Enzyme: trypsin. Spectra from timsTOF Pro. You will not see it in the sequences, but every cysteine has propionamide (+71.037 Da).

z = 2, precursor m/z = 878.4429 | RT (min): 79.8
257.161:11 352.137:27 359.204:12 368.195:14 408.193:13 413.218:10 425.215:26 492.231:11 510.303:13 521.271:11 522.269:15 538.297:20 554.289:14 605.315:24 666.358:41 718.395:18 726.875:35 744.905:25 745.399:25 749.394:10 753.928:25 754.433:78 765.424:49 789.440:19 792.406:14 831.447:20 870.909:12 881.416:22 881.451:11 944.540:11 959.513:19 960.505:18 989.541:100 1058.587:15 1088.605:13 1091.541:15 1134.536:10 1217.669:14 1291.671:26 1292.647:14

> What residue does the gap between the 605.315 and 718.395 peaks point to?
That is a gap of 113.080, so it matches leucine or isoleucine (L/I) (residue mass 113.084).

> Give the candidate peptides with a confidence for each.
1. MYGISLCQAILDETK | 99%

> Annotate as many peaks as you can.
  492.231 y4
  605.315 y5
  718.395 y6
  789.440 y7
  1091.541 y9
  1291.671 y11
  352.137 b3
  1134.536 b10-NH3

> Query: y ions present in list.
y4, y5, y6, y7, y9 and y11.